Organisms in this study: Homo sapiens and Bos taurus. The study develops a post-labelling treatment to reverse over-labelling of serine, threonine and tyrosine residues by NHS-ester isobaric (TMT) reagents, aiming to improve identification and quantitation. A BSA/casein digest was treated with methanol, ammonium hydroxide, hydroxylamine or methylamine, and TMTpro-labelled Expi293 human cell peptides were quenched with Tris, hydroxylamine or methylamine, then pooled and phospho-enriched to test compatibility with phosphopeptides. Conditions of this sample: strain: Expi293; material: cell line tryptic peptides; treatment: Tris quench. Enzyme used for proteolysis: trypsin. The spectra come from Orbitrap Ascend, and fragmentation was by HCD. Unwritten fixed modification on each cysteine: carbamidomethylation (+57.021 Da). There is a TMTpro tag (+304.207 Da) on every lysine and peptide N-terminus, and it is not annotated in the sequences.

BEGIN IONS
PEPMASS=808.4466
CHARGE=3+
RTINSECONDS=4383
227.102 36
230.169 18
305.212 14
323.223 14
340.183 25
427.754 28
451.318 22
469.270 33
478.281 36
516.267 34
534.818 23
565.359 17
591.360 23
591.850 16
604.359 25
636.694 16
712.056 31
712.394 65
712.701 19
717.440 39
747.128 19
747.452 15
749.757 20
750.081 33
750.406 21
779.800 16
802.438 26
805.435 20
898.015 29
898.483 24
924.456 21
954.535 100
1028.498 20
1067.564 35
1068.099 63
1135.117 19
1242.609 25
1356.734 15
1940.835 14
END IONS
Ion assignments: 305.21: cleaved tag, 340.18: EIP internal, 427.75: b5^2+, 469.27: b6-H2O^2+, 478.28: b6^2+, 516.27: y5, 534.82: b7^2+, 591.36: b8^2+, 604.36: b3, 717.44: b4, 802.44: p-H2O^3+, 898.02: b13^2+, 954.54: b14^2+, 1242.61: y11
Peptide: EGIIHTLIVDNREIPEIAS
Certainty: 90%
Mods: only the fixed ones
Formula: C101[13C]7H180N26[15N]2O34
Theoretical neutral mass: 2422.3392 Da
Intensity explained: 43%
Cleavages seen: 8 of 18
Protein match: Fas apoptotic inhibitory molecule 1 (FAIM, Q9NVQ4)
Position in protein: 161-179
Species: Homo sapiens
Residues the ladder does not order: E1-I3, V9-E13, P15-S19